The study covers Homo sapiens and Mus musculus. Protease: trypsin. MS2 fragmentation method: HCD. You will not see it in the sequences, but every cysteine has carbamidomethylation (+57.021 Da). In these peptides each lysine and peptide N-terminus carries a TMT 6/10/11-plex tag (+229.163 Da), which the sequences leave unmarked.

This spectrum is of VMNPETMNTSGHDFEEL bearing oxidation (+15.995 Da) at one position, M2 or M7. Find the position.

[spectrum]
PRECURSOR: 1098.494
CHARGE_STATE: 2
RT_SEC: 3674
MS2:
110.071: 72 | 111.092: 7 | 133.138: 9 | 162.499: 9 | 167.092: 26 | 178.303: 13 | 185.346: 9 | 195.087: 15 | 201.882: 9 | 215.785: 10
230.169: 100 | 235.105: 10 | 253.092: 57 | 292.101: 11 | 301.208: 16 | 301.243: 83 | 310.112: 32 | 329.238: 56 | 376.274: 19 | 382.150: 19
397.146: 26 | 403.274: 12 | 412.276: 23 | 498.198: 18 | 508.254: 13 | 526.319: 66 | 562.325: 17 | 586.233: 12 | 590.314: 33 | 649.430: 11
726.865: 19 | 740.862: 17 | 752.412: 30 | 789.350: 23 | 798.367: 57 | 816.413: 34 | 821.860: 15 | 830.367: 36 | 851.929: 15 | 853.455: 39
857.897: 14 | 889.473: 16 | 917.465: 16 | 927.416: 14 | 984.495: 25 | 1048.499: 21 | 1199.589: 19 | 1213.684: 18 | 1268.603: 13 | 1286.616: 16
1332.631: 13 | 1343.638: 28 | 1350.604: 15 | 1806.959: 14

M2 bears the modification, and the peptide is VM[Oxidation]NPETMNTSGHDFEEL. The assignment to M2 agrees with b3 at 590.314, b5 at 816.413 and b6 at 917.465, while the assignment to M7 does not.

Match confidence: 99%
Annotated peaks: 789.35 [y6], 329.24 [b1], 590.31 [b3], 816.41 [b5], 917.47 [b6], 1048.50 [b7], 1350.60 [b10], 830.37 [b13++], 412.28 [b2-CH4SO], 526.32 [b3-CH4SO], 752.41 [b5-CH4SO], 853.46 [b6-CH4SO], 984.50 [b7-CH4SO], 1199.59 [b9-CH4SO], 1286.62 [b10-CH4SO], 1343.64 [b11-CH4SO], 821.86 [b13-NH3++], 301.24 [a1], 562.33 [a3], 310.11 [int. GHD], 397.15 [int. SGHD], 110.07 [immonium H], 230.17 [intact tag]